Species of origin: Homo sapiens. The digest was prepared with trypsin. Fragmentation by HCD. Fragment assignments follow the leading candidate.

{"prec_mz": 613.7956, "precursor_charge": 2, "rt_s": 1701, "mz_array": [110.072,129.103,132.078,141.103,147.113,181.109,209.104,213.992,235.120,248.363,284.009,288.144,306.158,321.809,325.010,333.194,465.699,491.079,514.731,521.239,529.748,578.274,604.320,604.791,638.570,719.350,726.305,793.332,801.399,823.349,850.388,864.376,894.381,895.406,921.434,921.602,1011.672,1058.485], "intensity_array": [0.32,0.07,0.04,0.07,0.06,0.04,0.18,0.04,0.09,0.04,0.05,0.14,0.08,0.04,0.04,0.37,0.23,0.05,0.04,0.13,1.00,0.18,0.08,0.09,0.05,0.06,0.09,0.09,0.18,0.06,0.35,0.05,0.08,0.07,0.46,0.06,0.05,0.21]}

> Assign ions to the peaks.
147.11 = y1 | 333.19 = y2 | 604.32 = y4 | 719.35 = y5 | 850.39 = y6 | 921.43 = y7 | 1058.49 = y8 | 529.75 = y8^2 | 578.27 = y9^2 | 306.16 = b3 | 894.38 = b8 | 129.10 = y1-H2O | 521.24 = y8-NH3^2 | 288.14 = b3-H2O | 141.10 = a2 | 604.79 = precursor-H2O^2 | 181.11 = internal-HA-CO | 209.10 = internal-HA | 235.12 = internal-PH | 110.07 = imm H

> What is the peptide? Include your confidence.
APHAMDRDWK (99%)